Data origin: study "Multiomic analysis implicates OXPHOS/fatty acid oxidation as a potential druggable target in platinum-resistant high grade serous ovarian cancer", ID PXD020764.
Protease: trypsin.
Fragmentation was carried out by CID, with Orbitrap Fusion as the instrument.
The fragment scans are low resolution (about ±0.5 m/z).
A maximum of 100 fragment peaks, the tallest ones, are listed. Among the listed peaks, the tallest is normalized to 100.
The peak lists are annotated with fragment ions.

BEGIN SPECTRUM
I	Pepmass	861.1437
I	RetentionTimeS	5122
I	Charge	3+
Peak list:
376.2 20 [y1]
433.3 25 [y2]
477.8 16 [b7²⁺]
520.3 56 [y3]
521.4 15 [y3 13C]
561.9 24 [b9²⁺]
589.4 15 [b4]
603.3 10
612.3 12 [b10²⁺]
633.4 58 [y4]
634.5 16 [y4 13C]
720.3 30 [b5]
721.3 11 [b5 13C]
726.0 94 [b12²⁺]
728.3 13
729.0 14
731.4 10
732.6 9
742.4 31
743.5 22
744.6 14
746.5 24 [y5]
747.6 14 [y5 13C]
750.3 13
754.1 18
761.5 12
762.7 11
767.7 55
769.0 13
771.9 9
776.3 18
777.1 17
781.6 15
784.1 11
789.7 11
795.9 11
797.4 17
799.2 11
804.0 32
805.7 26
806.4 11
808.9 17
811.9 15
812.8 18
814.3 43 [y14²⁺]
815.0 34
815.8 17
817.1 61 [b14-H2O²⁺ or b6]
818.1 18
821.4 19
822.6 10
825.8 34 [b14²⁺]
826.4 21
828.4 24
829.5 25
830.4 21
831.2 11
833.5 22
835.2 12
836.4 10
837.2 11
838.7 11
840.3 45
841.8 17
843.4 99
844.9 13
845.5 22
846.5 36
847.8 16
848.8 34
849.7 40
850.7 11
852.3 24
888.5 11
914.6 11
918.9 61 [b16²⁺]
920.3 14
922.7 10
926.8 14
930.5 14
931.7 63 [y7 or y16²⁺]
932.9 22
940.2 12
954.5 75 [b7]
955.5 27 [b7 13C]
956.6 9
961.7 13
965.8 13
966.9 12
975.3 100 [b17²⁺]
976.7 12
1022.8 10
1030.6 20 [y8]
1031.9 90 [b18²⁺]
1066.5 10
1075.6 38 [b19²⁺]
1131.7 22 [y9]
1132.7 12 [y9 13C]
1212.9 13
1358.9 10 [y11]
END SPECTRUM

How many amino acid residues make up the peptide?
21 amino acid residues.

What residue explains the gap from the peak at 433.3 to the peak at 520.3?
Peak-to-peak difference 87.0; matches serine (S), residue mass 87.0.

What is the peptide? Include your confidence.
{"[+229.1629]-TGNSMPHPATGK[+42.0106]TVANLLSGK[+229.1629]": 0.99}

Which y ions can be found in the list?
y1, y2, y3, y4, y5, y8, y9, y11 and y14.

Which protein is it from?
Treacle protein (TCOF1, Q13428), residues 135 to 155.

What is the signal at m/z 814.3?
m/z: 814.3 | Ion: y14²⁺ | Description: the last 14 residues (PATGKTVANLLSGK), charge 2+

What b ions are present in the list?
b4, b5, b7, b9, b10, b12, b14, b16, b17, b18 and b19.